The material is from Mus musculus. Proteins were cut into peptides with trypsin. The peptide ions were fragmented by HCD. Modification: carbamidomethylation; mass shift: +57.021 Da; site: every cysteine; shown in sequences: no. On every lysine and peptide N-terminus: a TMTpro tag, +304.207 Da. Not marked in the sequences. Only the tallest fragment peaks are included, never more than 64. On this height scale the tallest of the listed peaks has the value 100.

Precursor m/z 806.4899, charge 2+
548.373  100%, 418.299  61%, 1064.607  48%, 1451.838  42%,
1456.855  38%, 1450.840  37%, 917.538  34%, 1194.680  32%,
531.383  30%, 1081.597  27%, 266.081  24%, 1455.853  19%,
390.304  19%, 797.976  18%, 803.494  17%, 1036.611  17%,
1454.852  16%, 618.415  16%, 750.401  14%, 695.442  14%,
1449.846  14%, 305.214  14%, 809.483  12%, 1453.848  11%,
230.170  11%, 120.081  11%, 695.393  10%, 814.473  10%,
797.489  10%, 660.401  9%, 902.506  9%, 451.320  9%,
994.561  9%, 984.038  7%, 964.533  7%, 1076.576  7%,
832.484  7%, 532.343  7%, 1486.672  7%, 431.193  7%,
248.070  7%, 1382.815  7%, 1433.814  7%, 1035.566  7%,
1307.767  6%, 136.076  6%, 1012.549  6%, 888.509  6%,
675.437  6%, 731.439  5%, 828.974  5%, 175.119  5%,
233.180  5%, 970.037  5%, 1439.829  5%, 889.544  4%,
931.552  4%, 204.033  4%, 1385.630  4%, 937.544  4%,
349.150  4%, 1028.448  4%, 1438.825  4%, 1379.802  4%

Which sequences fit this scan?
#1 IISGQNFPK (prob. 0.99)

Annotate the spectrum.
m/z 120.081: immonium F
m/z 305.214: intact tag
m/z 390.304: a1
m/z 418.299: b1
m/z 451.320: y1
m/z 531.383: b2
m/z 548.373: y2
m/z 618.415: b3
m/z 675.437: b4
m/z 695.442: y3
m/z 797.489: p-H2O^2
m/z 797.976: p-NH3^2
m/z 803.494: b5
m/z 809.483: y4
m/z 889.544: a6
m/z 917.538: b6
m/z 937.544: y5
m/z 994.561: y6
m/z 1036.611: a7
m/z 1064.607: b7
m/z 1081.597: y7
m/z 1194.680: y8

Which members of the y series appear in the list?
y1, y2, y3, y4, y5, y6, y7 and y8.